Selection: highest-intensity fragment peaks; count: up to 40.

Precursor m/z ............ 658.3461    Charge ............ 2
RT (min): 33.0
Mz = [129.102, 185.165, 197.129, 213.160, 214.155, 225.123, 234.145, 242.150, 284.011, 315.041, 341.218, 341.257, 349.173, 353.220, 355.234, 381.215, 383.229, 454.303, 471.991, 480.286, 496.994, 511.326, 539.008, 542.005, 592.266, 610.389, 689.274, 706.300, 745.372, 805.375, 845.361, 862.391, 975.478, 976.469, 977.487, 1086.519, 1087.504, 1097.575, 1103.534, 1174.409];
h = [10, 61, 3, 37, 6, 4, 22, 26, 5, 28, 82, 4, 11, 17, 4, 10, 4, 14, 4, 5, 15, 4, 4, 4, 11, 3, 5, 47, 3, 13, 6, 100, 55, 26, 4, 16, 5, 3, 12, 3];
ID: VLQLGVNNEDSK, probability 0.99
Precursor mass error: -0.2 ppm | From protein: COMM domain-containing protein 10 (COMMD10, Q9Y6G5) | Residues: 159-170 | Measured neutral mass: 1314.678 Da | Stretches of unproven order: V1-L2, N8-E9, S11-K12
Fragment annotation: 129.102 -> y1-H2O, 185.165 -> a2, 213.160 -> b2, 214.155 -> LQ-CO internal, 234.145 -> y2, 242.150 -> LQ internal, 341.218 -> b3, 349.173 -> y3, 355.234 -> LQL internal, 454.303 -> b4, 511.326 -> b5, 592.266 -> y5, 610.389 -> b6, 689.274 -> y6-NH3, 706.300 -> y6, 805.375 -> y7, 845.361 -> y8-NH3, 862.391 -> y8, 975.478 -> y9, 1086.519 -> y10-NH3, 1103.534 -> y10

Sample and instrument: The sample comes from Homo sapiens. Fragmentation | HCD.